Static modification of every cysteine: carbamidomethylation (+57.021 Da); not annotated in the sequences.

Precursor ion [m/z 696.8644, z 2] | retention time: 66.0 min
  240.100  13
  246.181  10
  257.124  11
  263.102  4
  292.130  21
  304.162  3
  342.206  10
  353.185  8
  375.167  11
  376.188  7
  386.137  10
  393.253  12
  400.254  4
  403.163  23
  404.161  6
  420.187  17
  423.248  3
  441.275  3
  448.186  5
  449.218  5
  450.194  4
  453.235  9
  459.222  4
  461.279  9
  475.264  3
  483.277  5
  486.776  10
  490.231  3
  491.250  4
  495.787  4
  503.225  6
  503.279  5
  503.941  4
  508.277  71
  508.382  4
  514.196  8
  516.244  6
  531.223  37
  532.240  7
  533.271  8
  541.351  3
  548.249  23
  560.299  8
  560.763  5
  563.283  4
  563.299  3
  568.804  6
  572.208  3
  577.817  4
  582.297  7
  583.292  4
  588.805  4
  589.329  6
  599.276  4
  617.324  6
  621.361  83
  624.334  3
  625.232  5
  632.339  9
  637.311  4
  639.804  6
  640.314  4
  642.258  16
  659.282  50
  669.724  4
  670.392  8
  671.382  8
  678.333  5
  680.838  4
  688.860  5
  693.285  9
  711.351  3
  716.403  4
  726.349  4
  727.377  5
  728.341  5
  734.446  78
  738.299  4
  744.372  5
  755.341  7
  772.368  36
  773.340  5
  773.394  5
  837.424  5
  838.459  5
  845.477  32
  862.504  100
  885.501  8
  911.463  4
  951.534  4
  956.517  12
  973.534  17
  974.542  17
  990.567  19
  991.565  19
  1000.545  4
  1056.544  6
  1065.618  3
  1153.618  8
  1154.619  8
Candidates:
1) [-18.0106]-EQYQQIIDFVK [likely, 75%]
2) other [unlikely, 25%]
Observed mass: 1391.714 Da
Explained peaks:
y7: 862.504
y5: 621.361
y6: 734.446
y4: 508.277
b5: 659.282
b4: 531.223
b6: 772.368
y7-NH3: 845.477
internal-QYQQ: 548.249
b3: 403.163
internal-QY: 292.130
y8 isotope: 991.565
y8: 990.567
y8-NH3 isotope: 974.542
y8-NH3: 973.534
internal-QYQ: 420.187
b5-NH3: 642.258
b2: 240.100
y3: 393.253
a3: 375.167
internal-QQ: 257.124
internal-IID: 342.206
y8-H2O^2+: 486.776
b3-NH3: 386.137
y2: 246.181
y10-H2O^2+: 632.339
internal-YQQI: 533.271
b4-NH3: 514.196
y9 isotope: 1154.619
y9: 1153.618
internal-IDF: 376.188
b6-NH3: 755.341
y9-NH3^2+: 568.804
a4: 503.225
a6: 744.372
y4-NH3: 491.250
y8^2+: 495.787
internal-DF: 263.102
y7-NH3^2+: 423.248

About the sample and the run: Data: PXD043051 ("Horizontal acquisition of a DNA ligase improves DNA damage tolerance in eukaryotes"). The specimen is from Adineta vaga. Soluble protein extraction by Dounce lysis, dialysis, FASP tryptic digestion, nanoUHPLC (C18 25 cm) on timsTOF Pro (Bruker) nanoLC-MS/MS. The sample: material: whole animal soluble protein extract. Digestion was done with trypsin. Spectra were acquired on timsTOF Pro.